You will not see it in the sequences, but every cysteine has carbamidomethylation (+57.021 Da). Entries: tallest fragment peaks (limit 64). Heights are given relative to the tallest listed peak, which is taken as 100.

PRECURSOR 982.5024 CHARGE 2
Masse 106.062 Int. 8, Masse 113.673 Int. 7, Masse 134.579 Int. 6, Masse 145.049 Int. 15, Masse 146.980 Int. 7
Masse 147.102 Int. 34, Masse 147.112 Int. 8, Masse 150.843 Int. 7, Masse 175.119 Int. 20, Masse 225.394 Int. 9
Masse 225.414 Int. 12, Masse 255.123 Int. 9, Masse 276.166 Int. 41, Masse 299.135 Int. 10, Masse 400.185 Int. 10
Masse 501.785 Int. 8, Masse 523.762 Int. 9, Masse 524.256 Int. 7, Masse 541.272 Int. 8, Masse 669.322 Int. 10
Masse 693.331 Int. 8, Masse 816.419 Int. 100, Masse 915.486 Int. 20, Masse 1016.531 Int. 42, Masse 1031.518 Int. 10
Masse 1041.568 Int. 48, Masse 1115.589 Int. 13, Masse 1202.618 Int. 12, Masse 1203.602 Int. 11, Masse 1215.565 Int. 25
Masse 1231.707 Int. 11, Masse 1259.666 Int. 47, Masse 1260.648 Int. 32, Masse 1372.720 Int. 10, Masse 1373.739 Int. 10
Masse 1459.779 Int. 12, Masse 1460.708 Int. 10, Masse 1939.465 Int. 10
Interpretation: AGSTTSSLGSVTVPASGLDTR [99%]
Molecular formula: C80H138N24O33
Calculated monoisotopic mass: 1962.9858 Da
Error: +2.3 ppm
Matched intensity: 53%
Bond coverage: 11 of 20
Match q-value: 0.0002
Residues the ladder does not order: A1-S6, P14-G17, L18-D19
Peak identities:
- y1, 175.119
- y2, 276.166
- b4-H2O, 299.135
- b5-H2O, 400.185
- y8, 816.419
- y9, 915.486
- y10, 1016.531
- b12-H2O, 1031.518
- y11, 1115.589
- y12, 1202.618
- y13, 1259.666
- y14, 1372.720
- y15, 1459.779
- b17, 1460.708

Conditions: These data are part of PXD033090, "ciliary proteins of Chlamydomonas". Organism of origin: Chlamydomonas reinhardtii. Enzyme used for proteolysis: trypsin. Measured on Q Exactive HF (HCD).